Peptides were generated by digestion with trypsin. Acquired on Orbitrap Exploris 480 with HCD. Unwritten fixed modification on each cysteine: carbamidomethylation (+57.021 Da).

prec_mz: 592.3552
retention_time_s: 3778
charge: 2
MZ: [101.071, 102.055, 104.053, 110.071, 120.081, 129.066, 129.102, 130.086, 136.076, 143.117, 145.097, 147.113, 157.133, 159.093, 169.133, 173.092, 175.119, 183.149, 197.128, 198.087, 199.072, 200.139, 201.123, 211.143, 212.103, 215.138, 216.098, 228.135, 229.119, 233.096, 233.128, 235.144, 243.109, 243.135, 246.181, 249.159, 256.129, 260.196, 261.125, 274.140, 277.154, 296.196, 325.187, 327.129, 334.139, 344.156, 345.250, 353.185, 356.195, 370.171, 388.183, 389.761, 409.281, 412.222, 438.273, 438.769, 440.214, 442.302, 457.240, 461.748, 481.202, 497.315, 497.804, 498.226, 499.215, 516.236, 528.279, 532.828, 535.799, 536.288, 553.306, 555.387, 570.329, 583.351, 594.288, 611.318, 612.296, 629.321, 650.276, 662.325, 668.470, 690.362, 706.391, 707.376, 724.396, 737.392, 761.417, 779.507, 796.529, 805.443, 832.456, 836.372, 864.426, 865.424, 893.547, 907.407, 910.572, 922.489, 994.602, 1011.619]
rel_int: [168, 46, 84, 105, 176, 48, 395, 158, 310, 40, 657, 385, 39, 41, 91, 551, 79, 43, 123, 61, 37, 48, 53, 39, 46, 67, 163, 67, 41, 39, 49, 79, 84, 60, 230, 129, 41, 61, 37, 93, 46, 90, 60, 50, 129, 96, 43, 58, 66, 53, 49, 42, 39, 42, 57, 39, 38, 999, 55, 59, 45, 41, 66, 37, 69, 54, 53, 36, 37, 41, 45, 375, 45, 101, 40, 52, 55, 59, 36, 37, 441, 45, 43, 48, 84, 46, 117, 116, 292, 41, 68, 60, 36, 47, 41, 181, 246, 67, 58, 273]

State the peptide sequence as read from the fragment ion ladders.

Given a precursor m/z of 592.3552 and a charge of 2+, the neutral mass equals 1182.696 Da.

With water plus a proton (19.018) as the starting point, the y ladder from the C-terminus reads:
y1 147.113: +128.095 = K
y2 246.181: +99.068 = V
y3 345.250: +99.069 = V
y4 442.302: +97.052 = P
y5 555.387: +113.085 = L/I
y6 668.470: +113.083 = L/I
y7 796.529: +128.059 = Q
y8 910.572: +114.043 = N
y9 1011.619: +101.047 = T
Delta (MH+ - last y): 172.08 = perhaps A + T (order unknown)

We read the b series from the N-terminus, starting from a proton (1.007):
b2 173.092: +172.085 = perhaps A + T (order unknown)
b3 274.140: +101.048 = T
b4 388.183: +114.043 = N
b5 516.236: +128.053 = Q
b6 629.321: +113.085 = L/I

Together the steps give <172.085>TNQLLPVVK, with each open stretch written as its mass. L = Leu or Ile.

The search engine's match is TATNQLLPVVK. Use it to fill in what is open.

- TA: calculated 172.085, observed 172.085
Whole peptide: calculated 1182.697 Da, measured 1182.696.

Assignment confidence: 0.99
Identified fragments: 101.071 = Imm-Q; 129.102 = y1-H2O; 130.086 = y1-NH3; 145.097 = a2; 147.113 = y1; 169.133 = internal PV-CO; 173.092 = b2; 183.149 = internal LP-CO; 197.128 = internal PV; 198.087 = internal TN-H2O; 211.143 = internal LP; 216.098 = internal TN; 243.109 = internal NQ; 246.181 = y2; 256.129 = b3-H2O; 274.140 = b3; 296.196 = internal PVV; 344.156 = internal TNQ; 345.250 = y3; 356.195 = internal NQL; 370.171 = b4-H2O; 388.183 = b4; 409.281 = internal LPVV; 442.302 = y4; 457.240 = internal TNQL; 497.804 = y9-NH3(2+); 498.226 = b5-H2O; 499.215 = b5-NH3; 516.236 = b5; 532.828 = y10-H2O(2+); 555.387 = y5; 583.351 = prec-H2O(2+); 611.318 = b6-H2O; 612.296 = b6-NH3; 629.321 = b6; 668.470 = y6; 724.396 = b7-H2O; 779.507 = y7-NH3; 796.529 = y7; 893.547 = y8-NH3; 910.572 = y8; 994.602 = y9-NH3; 1011.619 = y9